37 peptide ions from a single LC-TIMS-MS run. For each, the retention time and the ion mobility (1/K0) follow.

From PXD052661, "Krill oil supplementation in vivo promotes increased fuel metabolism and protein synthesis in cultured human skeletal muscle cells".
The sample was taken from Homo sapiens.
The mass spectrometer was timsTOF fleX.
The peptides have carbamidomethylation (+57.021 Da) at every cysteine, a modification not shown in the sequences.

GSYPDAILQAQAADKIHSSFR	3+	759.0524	28.7	0.913
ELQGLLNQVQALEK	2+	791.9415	41.3	0.974
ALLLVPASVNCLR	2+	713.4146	39.7	0.952
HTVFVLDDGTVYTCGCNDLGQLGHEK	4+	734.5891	33.1	0.911
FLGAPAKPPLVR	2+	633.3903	23.9	0.913
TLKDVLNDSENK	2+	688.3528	15.5	0.898
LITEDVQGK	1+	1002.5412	13.4	1.275
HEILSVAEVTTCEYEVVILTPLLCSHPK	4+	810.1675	55.7	0.977
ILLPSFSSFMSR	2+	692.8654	49.4	0.905
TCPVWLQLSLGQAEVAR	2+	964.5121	46.2	1.063
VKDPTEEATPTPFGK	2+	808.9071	17.9	0.973
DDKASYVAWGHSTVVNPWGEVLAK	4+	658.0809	39.6	0.856
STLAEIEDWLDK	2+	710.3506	46.9	0.908
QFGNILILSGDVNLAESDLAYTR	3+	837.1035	54.9	0.986
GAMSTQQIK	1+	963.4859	8.7	1.275
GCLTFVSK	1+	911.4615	18.1	1.275
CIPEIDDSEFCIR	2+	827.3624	35.7	0.975
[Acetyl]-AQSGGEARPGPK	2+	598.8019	7.7	0.865
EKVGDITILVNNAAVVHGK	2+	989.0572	29.4	1.144
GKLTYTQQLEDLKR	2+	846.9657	18.4	1.031
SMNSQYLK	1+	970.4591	11.4	1.275
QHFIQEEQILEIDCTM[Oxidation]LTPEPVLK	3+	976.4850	43.2	0.953
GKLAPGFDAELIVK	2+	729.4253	30.5	0.994
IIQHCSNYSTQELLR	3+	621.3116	18.9	0.857
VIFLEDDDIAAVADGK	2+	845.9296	41.4	1.010
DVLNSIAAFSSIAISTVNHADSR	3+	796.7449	59.2	0.964
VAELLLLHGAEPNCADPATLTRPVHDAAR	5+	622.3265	31.3	0.906
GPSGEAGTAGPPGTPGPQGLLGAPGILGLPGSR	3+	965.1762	49.1	0.922
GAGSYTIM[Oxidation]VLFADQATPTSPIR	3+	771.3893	44.8	0.920
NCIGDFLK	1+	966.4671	27.1	1.275
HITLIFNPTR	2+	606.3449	26.5	0.858
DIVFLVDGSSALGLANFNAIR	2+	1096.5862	59.3	1.126
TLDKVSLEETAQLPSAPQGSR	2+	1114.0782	26.7	1.145
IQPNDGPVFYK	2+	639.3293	21.4	0.860
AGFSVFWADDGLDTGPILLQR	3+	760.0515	56.8	0.942
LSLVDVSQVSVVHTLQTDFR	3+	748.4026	48.6	0.863
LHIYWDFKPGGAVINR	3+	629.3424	24.1	0.865